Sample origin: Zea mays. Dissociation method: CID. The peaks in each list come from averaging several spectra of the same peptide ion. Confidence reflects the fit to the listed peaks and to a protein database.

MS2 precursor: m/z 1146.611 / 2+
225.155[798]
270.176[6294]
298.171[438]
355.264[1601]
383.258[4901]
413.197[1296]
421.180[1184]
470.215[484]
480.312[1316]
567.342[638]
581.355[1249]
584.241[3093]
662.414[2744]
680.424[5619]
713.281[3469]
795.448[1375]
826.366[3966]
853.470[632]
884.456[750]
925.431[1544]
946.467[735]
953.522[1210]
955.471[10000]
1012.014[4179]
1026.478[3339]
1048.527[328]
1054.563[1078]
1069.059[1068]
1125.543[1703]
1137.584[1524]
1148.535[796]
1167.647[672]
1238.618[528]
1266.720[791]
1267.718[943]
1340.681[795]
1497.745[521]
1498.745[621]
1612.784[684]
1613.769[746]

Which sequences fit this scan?
GVILPTVDGTTLVTVLEYC(+57.02)NK
Probability correct: 0.99

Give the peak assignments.
y3	421.18
y4	584.24
y5	713.28
y6	826.37
y7	925.43
y8	1026.48
y9	1125.54
y10	1238.62
y13	1497.75
y14	1612.78
y17++	955.47
y18++	1012.01
b3	270.18
b4	383.26
b5	480.31
b6	581.36
b7	680.42
b8	795.45
b10	953.52
b11	1054.56
b12	1167.65
b13	1266.72
y17-H2O++	946.47
b7-H2O	662.41
a4	355.26
prec-H2O++	1137.58
internal PTV	298.17
internal PTVD	413.20
internal PTVDG	470.22
b13 M+1	1267.72
y13 M+1	1498.75
y14 M+1	1613.77